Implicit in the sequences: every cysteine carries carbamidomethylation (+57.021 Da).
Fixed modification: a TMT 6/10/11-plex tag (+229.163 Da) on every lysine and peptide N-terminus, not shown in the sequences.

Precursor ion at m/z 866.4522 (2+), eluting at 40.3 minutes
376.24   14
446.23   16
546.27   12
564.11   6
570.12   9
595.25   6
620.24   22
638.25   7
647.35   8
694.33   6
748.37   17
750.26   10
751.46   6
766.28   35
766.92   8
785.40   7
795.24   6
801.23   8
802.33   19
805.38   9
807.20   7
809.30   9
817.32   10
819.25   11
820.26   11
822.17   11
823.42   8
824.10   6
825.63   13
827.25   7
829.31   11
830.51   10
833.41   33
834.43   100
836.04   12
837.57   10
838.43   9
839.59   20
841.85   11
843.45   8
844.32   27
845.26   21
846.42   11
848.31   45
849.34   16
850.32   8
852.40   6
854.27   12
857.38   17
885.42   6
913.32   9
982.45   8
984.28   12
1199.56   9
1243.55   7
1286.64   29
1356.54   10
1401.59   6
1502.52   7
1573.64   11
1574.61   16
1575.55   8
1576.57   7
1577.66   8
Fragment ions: {"y(1)": 376.24, "y(3)": 546.27, "y(4)": 647.35, "y(5)": 748.37, "y(7)": 982.45, "y(9)": 1199.56, "y(10)": 1286.64, "y(11)": 1401.59, "b(2)": 446.23, "b(5)": 750.26, "b(6)": 913.32, "b(7)": 984.28, "b(10)": 1243.55, "b(11)": 1356.54, "y(6)-NH3": 802.33, "a(6)": 885.42, "p-H2O++": 857.38}
Sequence: TDSGCYATTGLK
Reliability: confident
Next best: none found
Modified residues: only the fixed ones; Theoretical neutral mass: 1730.8915 Da; Explained intensity: 24%; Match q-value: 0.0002; Residues whose order the peaks leave open: G4-C5

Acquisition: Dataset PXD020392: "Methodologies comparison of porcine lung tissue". Derived from Sus scrofa domesticus. Conditions of this sample: material: lung tissue; tmt mix: control and hydrogen sulfide inhalation lung samples; fraction: fraction 4. Protein digestion was performed with trypsin. Instrument: Orbitrap Fusion Lumos (fragmentation by CID). Expect fragment mass errors of up to 0.5 m/z.